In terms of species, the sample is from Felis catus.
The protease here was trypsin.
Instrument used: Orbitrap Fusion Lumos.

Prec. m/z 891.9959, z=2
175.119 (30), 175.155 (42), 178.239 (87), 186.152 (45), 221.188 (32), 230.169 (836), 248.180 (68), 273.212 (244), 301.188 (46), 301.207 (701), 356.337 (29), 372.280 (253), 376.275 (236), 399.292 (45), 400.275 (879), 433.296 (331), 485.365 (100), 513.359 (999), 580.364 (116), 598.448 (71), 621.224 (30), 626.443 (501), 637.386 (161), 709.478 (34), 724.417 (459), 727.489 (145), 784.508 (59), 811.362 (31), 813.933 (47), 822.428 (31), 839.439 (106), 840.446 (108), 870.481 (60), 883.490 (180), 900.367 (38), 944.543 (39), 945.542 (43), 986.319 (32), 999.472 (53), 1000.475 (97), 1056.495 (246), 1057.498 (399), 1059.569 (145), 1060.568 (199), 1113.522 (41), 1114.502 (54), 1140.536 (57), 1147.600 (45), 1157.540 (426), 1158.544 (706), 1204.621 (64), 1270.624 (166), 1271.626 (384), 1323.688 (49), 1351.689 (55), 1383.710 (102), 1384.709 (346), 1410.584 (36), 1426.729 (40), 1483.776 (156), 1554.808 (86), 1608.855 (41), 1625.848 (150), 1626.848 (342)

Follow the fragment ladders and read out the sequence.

Precursor neutral mass is 1781.977 Da (m/z 891.9959, charge state 2+).

y ladder (C-terminus first), start = water + proton (19.018):
y1 376.275: +357.257 = K(+229.16)
y2 433.296: +57.021 = G
y3 580.364: +147.068 = F
y4 637.386: +57.022 = G
y5 724.417: +87.031 = S
y6 839.439: +115.022 = D
y7 999.472: +160.033 = C(+57.02)
y8 1056.495: +57.023 = G
y9 1157.540: +101.045 = T
y10 1270.624: +113.084 = L/I
y11 1383.710: +113.086 = L/I
Remaining mass between the last y ion and MH+: 399.27 = a mass that would fit A + V, or G + L/I, after taking off the terminal +229.16

We read the b series from the N-terminus, starting from a proton (1.007):
b1 301.207: +300.200 = A with the terminal +229.16
b2 400.275: +99.068 = V
b3 513.359: +113.084 = L/I
b4 626.443: +113.084 = L/I
b5 727.489: +101.046 = T
b6 784.508: +57.019 = G
b7 944.543: +160.035 = C(+57.02)
b8 1059.569: +115.026 = D

Spectrum assigned to [TMT6plex]-AVLITGC[Carbamidomethyl]DSGFGK[TMT6plex] (calc. 1781.975 Da). The mass differences alone cannot distinguish L from I.

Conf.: high
Identified fragments:
376.275: y1
433.296: y2
580.364: y3
637.386: y4
724.417: y5
839.439: y6
999.472: y7
1056.495: y8
1157.540: y9
1270.624: y10
1383.710: y11
301.207: b1
400.275: b2
513.359: b3
626.443: b4
727.489: b5
784.508: b6
944.543: b7
1059.569: b8
709.478: b5-H2O
273.212: a1
372.280: a2
485.365: a3
598.448: a4
230.169: intact tag
840.446: y6 13C
945.542: b7 13C